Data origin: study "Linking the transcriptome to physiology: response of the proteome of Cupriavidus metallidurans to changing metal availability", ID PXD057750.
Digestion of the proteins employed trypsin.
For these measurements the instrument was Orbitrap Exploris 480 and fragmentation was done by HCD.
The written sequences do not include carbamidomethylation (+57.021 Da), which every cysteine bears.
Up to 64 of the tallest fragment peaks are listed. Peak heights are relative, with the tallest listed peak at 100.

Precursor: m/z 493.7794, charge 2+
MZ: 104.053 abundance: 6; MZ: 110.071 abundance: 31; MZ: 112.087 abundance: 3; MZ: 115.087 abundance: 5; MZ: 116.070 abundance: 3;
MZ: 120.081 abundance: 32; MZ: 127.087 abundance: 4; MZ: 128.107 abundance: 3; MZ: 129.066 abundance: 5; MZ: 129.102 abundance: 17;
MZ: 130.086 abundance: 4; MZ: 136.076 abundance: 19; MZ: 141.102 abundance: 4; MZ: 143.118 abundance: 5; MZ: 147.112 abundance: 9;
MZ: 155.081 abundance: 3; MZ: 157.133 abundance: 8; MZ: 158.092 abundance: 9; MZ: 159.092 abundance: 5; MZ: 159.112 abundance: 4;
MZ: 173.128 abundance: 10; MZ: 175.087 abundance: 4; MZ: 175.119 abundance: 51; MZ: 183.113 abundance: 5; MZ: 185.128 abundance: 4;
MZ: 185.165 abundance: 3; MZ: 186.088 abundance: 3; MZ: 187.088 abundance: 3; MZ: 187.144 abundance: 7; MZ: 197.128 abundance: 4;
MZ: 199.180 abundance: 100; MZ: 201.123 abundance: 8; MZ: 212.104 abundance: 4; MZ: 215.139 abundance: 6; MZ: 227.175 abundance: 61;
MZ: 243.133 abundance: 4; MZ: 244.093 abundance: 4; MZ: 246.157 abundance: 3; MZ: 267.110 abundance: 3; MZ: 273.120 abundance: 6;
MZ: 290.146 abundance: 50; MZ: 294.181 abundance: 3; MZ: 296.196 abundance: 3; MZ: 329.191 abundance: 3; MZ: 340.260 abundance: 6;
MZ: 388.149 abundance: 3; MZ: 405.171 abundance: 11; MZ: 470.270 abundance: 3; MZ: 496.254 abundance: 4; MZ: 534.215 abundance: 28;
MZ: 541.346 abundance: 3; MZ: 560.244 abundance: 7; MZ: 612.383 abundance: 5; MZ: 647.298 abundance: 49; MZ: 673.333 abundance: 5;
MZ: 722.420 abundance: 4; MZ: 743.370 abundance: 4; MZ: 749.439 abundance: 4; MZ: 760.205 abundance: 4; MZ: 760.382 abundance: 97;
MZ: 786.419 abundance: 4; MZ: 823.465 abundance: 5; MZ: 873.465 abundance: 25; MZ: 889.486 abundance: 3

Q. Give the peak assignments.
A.
m/z 112.087: Imm-R-NH3
m/z 158.092: y1-NH3
m/z 175.119: y1
m/z 199.180: a2
m/z 215.139: internal IE-CO
m/z 227.175: b2
m/z 243.133: internal IE
m/z 273.120: y2-NH3
m/z 290.146: y2
m/z 340.260: b3
m/z 388.149: y3-NH3
m/z 405.171: y3
m/z 534.215: y4
m/z 647.298: y5
m/z 760.382: y6
m/z 873.465: y7

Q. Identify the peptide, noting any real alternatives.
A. ILLIEDDR
ID confidence: 99%
Lower-ranked matches: n/a
Further peaks fit a co-eluting peptide: IGQGYDVHALVPGR (3+), giving y3 329.191, y5 541.346, y6 612.383, y7 749.439